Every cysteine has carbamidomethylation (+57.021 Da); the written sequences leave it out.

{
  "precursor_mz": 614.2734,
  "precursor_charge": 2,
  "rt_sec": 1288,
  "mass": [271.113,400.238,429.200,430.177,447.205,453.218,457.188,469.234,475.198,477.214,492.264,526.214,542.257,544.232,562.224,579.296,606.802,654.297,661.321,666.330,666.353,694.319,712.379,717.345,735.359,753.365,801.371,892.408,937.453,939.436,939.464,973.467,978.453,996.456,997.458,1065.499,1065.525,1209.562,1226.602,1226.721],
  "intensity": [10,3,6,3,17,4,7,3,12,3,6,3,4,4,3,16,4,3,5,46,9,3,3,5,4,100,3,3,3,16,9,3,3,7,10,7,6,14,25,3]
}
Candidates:
1. SGSGWSSSRGPY, confident, 99%
Mods: none; Calculated monoisotopic mass: 1226.5316 Da; Intensity explained: 64%; Backbone bonds with an ion: 8 of 11; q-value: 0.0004; Protein match: Hornerin (HRNR, Q86YZ3); Organism: Homo sapiens
Fragment annotation: y4 = 492.26 | y5 = 579.30 | y6 = 666.33 | y7 = 753.37 | y8 = 939.44 | y9 = 996.46 | y10 2+ = 542.26 | b5 = 475.20 | b6 = 562.22 | b9 = 892.41 | y7-H2O = 735.36 | y9-H2O = 978.45 | y10-H2O = 1065.50 | b5-H2O = 457.19 | b6-H2O = 544.23 | a5 = 447.21

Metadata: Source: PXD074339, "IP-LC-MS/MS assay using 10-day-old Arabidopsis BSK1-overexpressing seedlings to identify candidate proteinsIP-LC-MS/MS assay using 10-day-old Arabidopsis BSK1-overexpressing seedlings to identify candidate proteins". The sample was obtained from Arabidopsis thaliana. Conditions of this sample: material: seedlings; time: 10 days; extract: anti-GFP immunoprecipitation. The protein sample was treated with trypsin for digestion. The instrument in this experiment was timsTOF Pro; ions were fragmented by CID.